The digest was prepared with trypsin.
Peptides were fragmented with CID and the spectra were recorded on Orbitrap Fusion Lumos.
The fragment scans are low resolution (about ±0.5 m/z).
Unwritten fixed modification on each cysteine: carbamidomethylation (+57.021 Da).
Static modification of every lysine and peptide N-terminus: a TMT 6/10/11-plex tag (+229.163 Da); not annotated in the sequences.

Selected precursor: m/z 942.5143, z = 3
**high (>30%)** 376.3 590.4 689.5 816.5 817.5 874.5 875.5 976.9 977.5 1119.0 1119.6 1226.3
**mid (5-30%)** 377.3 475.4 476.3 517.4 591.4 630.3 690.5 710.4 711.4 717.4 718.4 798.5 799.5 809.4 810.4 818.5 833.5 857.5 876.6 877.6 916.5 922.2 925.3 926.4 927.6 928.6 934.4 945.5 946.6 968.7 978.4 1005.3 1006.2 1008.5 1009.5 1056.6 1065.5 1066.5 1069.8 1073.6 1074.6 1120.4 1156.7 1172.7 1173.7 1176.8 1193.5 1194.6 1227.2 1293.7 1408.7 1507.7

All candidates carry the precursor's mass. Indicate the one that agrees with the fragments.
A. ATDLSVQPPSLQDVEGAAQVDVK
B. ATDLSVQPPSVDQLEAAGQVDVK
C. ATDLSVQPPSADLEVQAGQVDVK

ATDLSVQPPSADLEVQAGQVDVK, labeled C. Matched b and y ions by option: 10 for A, 12 for B and 14 for C.

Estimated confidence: very strong
Peak annotations:
b(20)^2+ 1119.0
b(17)^2+ 976.9
y(6) 874.5
y(3) 590.4
y(6) M+1 875.5
y(5) 817.5
b(6) 816.5
y(1) 376.3
y(4) 689.5
b(3) 517.4
y(2) 475.4
y(3) M+1 591.4
y(5) M+1 818.5
y(8) 1073.6
a(7) 916.5
y(4) M+1 690.5
b(5) 717.4
y(7) 945.5
y(8) M+1 1074.6
b(4) 630.3
b(18)^2+ or y(17)^2+ 1005.3
b(6)-18 798.5
y(7)-18 or b(7)-17 927.6
y(7) M+1 946.6
y(2) M+1 476.3
y(1) M+1 377.3
y(6)-17 857.5
b(5) M+1 718.4
y(9) 1172.7
y(8)-17 1056.6